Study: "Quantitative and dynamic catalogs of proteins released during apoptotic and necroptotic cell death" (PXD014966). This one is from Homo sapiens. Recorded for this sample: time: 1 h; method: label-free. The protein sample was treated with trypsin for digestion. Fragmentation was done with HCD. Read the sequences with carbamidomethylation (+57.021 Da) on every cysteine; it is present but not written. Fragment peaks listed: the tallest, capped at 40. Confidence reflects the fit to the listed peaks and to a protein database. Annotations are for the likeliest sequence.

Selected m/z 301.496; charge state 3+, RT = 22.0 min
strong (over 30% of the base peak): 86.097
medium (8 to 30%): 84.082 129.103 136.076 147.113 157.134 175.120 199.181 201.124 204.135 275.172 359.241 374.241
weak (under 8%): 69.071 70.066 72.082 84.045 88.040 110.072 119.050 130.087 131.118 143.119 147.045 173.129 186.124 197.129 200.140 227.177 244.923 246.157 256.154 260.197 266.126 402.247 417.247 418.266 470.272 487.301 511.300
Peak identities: y1 +K = 147.113, y3 +QV = 374.241, y4 +H = 511.300, y4++ = 256.154, y1-H2O = 129.103, y1-NH3 = 130.087, int HQ = 266.126, imm(V) = 72.082, imm(Q-NH3) = 84.045, imm(K-NH3) = 84.082, imm(L/I) = 86.097, imm(D) = 88.040, imm(H) = 110.072, imm(Y) = 136.076
Proposed sequence: YDLHQVK (90%)
Mods: none
Chemical formula: C41H63N11O12
Intensity explained: 58%
From protein: Myb-binding protein 1A (MYBBP1A, Q9BQG0)
Residues: 119-125
Species: Homo sapiens
Measured neutral mass: 901.466 Da
Order not fixed by the main ion series: Y1-L3, Q5-V6